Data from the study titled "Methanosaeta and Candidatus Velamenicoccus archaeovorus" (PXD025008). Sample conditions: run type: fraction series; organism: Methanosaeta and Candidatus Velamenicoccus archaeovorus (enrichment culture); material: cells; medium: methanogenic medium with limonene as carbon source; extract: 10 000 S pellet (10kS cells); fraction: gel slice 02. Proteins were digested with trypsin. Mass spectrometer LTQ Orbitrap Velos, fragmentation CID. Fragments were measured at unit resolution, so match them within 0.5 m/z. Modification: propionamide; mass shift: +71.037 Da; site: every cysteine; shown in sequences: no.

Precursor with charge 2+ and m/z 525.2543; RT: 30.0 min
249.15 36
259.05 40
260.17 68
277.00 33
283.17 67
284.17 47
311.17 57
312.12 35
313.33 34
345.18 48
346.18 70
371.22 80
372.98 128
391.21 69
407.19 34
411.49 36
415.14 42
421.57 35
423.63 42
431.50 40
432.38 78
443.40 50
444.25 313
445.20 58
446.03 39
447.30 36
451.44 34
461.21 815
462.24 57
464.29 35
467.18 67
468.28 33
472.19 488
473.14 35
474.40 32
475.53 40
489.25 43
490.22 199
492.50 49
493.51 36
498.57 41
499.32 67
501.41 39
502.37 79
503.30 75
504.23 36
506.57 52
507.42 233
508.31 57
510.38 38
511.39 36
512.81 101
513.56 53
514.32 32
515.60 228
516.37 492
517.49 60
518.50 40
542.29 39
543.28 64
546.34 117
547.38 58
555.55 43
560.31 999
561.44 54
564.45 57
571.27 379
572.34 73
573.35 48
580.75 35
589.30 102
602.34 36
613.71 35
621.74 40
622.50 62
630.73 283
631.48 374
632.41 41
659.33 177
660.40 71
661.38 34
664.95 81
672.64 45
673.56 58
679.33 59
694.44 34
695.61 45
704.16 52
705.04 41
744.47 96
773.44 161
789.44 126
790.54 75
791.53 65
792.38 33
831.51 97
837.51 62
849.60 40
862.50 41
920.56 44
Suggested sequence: EFNVVN[Deamidated]GNR 98%
Modifications: deamidation on N6
Formula: C44H68N14O16
Theoretical neutral mass: 1048.4938 Da
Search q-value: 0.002
Measured neutral mass: 1048.494 Da
Residues the ladder does not order: E1-F2, G7-R9
Assignments:
y5: 560.31
y4: 461.21
precursor-18^2: 516.37
b4-18: 472.19
b5-18: 571.27
b4: 490.22
y6: 659.33
y7: 773.44
b5: 589.30
y6+i: 660.40
y3: 346.18
b3: 391.21
y5-17: 543.28
y5+i: 561.44
a2: 249.15